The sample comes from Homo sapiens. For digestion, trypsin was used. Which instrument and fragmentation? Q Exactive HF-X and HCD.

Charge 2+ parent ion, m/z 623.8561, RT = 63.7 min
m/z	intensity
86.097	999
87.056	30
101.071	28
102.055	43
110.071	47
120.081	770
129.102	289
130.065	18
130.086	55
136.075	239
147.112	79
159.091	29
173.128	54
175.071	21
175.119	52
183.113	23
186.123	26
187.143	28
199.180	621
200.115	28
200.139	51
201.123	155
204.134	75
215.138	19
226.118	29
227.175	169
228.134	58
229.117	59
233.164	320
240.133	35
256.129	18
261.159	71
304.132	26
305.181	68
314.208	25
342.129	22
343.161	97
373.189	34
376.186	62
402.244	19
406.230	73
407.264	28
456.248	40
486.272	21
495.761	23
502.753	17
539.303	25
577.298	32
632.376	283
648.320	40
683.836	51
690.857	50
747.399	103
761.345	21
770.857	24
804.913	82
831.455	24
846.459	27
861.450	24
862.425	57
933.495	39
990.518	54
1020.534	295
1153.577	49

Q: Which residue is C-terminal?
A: Lysine, K.

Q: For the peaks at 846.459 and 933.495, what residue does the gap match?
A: The step is 87.036; serine (S) has residue mass 87.032 and matches it.

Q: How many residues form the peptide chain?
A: 11 residues long.

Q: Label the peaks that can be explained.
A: 147.112 -> y1, 407.264 -> y3, 632.376 -> y5, 747.399 -> y6, 846.459 -> y7, 933.495 -> y8, 1020.534 -> y9, 227.175 -> b2, 314.208 -> b3, 129.102 -> y1-H2O, 130.086 -> y1-NH3, 199.180 -> a2, 173.128 -> int(IS-CO), 175.071 -> int(SS), 183.113 -> int(IS-H2O), 201.123 -> int(IS), 226.118 -> int(PQ), 373.189 -> int(PQF), 486.272 -> int(PQFL), 86.097 -> imm(L/I), 101.071 -> imm(Q), 120.081 -> imm(F)

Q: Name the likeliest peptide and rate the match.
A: LISSVDPQFLK - 99%
Probable second peptide in the scan: FLDINLYKDNNITTGK, charge 3, m/z 623.66; its peaks: 204.134 -> y2, 261.159 -> b2, 305.181 -> y3, 376.186 -> b3, 406.230 -> y4, 862.425 -> y8, 990.518 -> y9, 1153.577 -> y10